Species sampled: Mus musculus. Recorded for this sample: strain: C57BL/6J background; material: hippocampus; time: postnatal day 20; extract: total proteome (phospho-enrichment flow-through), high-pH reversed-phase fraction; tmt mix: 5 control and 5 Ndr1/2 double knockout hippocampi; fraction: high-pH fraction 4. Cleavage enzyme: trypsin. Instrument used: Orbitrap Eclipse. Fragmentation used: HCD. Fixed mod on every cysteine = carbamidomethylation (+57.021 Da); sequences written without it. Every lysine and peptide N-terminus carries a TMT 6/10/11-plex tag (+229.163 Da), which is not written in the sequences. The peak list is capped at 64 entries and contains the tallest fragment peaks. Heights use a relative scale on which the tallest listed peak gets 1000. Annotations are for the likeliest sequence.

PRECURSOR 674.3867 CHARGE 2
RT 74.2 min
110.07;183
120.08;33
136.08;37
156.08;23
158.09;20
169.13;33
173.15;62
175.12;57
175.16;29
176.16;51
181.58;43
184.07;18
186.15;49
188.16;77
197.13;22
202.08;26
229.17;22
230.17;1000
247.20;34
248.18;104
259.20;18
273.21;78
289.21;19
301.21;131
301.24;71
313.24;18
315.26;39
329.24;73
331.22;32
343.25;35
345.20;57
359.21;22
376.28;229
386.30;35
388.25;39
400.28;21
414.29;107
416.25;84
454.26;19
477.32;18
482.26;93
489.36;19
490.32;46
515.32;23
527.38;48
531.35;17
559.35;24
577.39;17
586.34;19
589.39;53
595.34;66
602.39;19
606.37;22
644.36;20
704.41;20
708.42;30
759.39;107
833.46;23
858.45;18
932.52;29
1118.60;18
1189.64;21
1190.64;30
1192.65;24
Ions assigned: y1+ 376.28 | y2+ 490.32 | y3+ 589.39 | y4+ 704.41 | y5+ 833.46 | y6+ 932.52 | b1+ 416.25 | b2+ 515.32 | b3+ 644.36 | b4+ 759.39 | b5+ 858.45 | a1+ 388.25 | intact tag 230.17
Putative peptide: WVEDVNK [99%]
Mass error: -0.9 ppm
Matched intensity: 44%
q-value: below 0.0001
Order taken from the database: none